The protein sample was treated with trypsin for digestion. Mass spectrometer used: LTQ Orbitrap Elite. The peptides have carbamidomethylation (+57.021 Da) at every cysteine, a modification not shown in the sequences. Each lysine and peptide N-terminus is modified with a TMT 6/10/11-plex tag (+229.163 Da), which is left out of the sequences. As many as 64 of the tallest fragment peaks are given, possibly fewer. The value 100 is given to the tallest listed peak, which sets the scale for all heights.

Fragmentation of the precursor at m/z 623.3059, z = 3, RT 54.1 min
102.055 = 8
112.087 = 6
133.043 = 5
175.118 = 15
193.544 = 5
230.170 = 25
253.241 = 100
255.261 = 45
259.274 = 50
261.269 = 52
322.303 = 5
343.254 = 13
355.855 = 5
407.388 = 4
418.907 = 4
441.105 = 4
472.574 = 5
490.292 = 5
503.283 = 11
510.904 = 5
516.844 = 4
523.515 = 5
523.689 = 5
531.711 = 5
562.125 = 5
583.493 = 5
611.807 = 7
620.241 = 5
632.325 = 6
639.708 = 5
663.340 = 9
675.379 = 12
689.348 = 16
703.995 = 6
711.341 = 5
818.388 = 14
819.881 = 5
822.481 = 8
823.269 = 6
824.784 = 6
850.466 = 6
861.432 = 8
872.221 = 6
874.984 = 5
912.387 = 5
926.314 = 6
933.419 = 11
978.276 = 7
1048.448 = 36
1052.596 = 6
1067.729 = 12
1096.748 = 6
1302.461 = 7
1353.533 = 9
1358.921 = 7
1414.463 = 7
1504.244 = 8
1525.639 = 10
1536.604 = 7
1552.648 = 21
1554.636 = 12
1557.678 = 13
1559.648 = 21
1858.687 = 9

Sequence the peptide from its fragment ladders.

Precursor: m/z 623.3059; charge: 3+; neutral mass: 1866.896 Da.

b series | from N-terminus | start H+ (1.007):
b1 343.254: +342.247 = L/I with the terminal +229.16
b2 503.283: +160.029 = C(+57.02)
b3 632.325: +129.042 = E
b4 689.348: +57.023 = G
b5 818.388: +129.040 = E
b6 933.419: +115.031 = D
b7 1048.448: +115.029 = D
Going from the last b ion to the whole peptide (MH+ minus water): 801.44 = unidentified residues

So far the sequence reads LCEGEDD(801.44 Da), with masses in place of the unread parts. Any L could be I.

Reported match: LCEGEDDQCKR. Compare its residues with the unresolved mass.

- QC(+57.02)K(+229.16)R: calculated 801.448, observed 801.44
Peptide mass: 1866.897 Da (calculated).

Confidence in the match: 99%
Annotated peaks: 102.055 (Imm-E), 112.087 (Imm-R-NH3), 133.043 (Imm-C(cam)), 175.118 (y1), 230.170 (intact tag), 343.254 (b1), 503.283 (b2), 632.325 (b3), 675.379 (y3-NH3), 689.348 (b4), 818.388 (b5), 933.419 (b6), 1048.448 (b7), 1525.639 (y10)